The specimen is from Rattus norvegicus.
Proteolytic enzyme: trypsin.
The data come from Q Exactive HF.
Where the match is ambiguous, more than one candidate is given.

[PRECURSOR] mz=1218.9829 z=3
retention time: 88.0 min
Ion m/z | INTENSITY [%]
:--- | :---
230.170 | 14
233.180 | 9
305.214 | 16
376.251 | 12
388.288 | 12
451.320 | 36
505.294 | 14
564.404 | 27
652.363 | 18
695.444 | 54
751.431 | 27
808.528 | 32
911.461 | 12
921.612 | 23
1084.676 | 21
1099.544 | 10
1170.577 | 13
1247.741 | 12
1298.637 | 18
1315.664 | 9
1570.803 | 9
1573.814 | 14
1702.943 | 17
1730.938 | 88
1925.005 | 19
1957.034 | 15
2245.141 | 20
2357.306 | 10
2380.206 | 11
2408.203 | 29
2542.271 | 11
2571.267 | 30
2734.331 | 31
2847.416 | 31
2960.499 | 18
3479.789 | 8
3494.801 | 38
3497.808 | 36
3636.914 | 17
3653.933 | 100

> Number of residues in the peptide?
It contains 23 residues.

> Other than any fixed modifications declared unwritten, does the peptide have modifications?
Yes. To be listed: a TMTpro tag on the N-terminus, carbamidomethylation on C5, a TMTpro tag on K10 and a TMTpro tag on K23.

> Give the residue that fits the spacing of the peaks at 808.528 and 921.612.
The peaks are 113.084 apart, matching leucine or isoleucine (L/I) with residue mass 113.084.

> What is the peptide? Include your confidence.
(+304.21)-AEFVC(+57.02)STAQK(+304.21)PESSNYYYLIMLK(+304.21)
P(correct): 0.99

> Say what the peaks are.
305.214: tag ion | 376.251: b1 | 451.320: y1 | 505.294: b2 | 564.404: y2 | 652.363: b3 | 695.444: y3 | 751.431: b4 | 808.528: y4 | 911.461: b5 | 921.612: y5 | 1084.676: y6 | 1099.544: b7 | 1170.577: b8 | 1247.741: y7 | 1298.637: b9 | 1702.943: a10 | 1730.938: b10 | 1925.005: y13 | 1957.034: b12 | 2245.141: b15 | 2357.306: y14 | 2380.206: a16 | 2408.203: b16 | 2571.267: b17 | 2734.331: b18 | 2847.416: b19 | 2960.499: b20

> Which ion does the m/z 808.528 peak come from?
At m/z 808.528: y4, corresponding to the last 4 residues (IMLK), charge 1+.

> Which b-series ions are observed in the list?
b1, b2, b3, b4, b5, b7, b8, b9, b10, b12, b15, b16, b17, b18, b19 and b20.

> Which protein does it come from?
Anillin, actin binding protein (Anln, A0A8I6AE50), residues 807 to 829; number of other genes with the same peptide: 2.

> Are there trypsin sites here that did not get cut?
It has none.